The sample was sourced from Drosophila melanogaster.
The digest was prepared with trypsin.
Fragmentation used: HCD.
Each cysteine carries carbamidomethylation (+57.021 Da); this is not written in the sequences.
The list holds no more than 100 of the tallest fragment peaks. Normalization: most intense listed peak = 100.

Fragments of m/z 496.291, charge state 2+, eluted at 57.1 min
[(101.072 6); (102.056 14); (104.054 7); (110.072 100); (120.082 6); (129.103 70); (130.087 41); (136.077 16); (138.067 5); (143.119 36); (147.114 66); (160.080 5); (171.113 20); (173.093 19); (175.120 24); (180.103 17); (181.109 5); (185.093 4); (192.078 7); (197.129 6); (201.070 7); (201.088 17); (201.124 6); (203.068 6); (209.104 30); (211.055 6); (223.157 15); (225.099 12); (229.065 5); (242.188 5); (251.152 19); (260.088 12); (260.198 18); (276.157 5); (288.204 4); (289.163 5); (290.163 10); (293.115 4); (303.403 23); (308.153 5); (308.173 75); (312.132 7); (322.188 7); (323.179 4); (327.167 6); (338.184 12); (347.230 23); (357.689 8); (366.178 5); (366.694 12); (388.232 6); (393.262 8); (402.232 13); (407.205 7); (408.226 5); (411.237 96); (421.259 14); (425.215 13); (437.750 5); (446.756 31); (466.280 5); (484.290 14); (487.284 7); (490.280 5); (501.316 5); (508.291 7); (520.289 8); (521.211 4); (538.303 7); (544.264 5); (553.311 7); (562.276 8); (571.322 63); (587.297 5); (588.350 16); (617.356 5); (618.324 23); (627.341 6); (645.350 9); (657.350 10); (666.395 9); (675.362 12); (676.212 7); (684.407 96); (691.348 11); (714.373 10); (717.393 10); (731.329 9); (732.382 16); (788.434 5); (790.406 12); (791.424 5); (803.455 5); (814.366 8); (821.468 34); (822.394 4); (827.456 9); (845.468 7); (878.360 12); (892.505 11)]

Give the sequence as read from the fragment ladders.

Precursor m/z 496.291, charge 2+, neutral mass 990.567 Da.

Start at 19.018 (water plus a proton) and follow the y series from the C-terminus:
y1 147.114: +128.096 = K
y2 260.198: +113.084 = L/I
y3 347.230: +87.032 = S
y4 484.290: +137.060 = H
y5 571.322: +87.032 = S
y6 684.407: +113.085 = L/I
y7 821.468: +137.061 = H
y8 892.505: +71.037 = A
Taking the last y ion from MH+ leaves 99.07 = V

b ladder, starting at 1.007 for a proton, read from the N-terminus:
b2 171.113: +170.106 = a gap that could be A + V, or G + L/I
b3 308.173: +137.060 = H
b4 421.259: +113.086 = L/I
b5 508.291: +87.032 = S
b6 645.350: +137.059 = H
b7 732.382: +87.032 = S
b8 845.468: +113.086 = L/I
From the end of the b ladder to the whole peptide (MH+, less water): 128.10 = K

Peptide: VAHLSHSLK | calculated mass: 990.561 Da. Note that the steps do not separate L from I.

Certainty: almost certain
Fragment annotation: 147.114 is y1, 260.198 is y2, 347.230 is y3, 484.290 is y4, 571.322 is y5, 684.407 is y6, 821.468 is y7, 411.237 is y7++, 892.505 is y8, 446.756 is y8++, 171.113 is b2, 308.173 is b3, 421.259 is b4, 508.291 is b5, 645.350 is b6, 323.179 is b6++, 732.382 is b7, 366.694 is b7++, 845.468 is b8, 129.103 is y1-H2O, 130.087 is y1-NH3, 242.188 is y2-H2O, 466.280 is y4-H2O, 553.311 is y5-H2O, 666.395 is y6-H2O, 803.455 is y7-H2O, 402.232 is y7-H2O++, 437.750 is y8-H2O++, 290.163 is b3-H2O, 490.280 is b5-H2O, 627.341 is b6-H2O, 714.373 is b7-H2O, 357.689 is b7-H2O++, 827.456 is b8-H2O, 143.119 is a2, 393.262 is a4, 617.356 is a6, 487.284 is precursor-H2O++, 181.109 is int(AH-CO), 201.124 is int(LS), 209.104 is int(AH), 223.157 is int(HL-CO), 225.099 is int(SH), 251.152 is int(HL), 312.132 is int(SHS), 322.188 is int(AHL), 338.184 is int(HLS), 425.215 is int(LSHS), 110.072 is imm. H